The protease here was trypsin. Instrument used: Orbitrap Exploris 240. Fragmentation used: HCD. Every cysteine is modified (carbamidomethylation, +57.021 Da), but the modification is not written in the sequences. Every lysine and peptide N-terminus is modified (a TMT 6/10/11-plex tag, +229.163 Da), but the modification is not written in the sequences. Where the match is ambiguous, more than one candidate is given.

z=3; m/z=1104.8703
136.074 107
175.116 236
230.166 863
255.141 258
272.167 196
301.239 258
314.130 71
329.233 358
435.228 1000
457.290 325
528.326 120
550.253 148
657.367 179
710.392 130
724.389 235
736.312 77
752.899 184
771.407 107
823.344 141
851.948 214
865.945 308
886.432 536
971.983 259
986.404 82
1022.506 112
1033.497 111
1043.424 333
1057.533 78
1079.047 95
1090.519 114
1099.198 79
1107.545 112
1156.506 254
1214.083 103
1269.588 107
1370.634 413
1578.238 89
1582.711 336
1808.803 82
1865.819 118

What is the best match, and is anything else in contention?
VQAENDFGKGPEPDTIIGYSGEDYPR, probability 0.99

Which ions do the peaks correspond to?
imm Y 136.074; y1 175.116; whole tag 230.166; y2-NH3 255.141; y2 272.167; a1 301.239; int. PDT 314.130; b1 329.233; y3 435.228; b2 457.290; b3 528.326; y4 550.253; b4 657.367; b9^2+ 724.389; y6 736.312; b10^2+ 752.899; b5 771.407; y7 823.344; b12^2+ 865.945; b6 886.432; b14^2+ 971.983; y8 986.404; b15^2+ 1022.506; b7 1033.497; y9 1043.424; b16^2+ 1079.047; b8 1090.519; p-NH3^3+ 1099.198; y10 1156.506; y20^2+ 1214.083; y11 1269.588; y12 1370.634; y14 1582.711; y16 1808.803; y17 1865.819

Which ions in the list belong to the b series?
b1, b2, b3, b4, b5, b6, b7, b8, b9, b10, b12, b14, b15 and b16.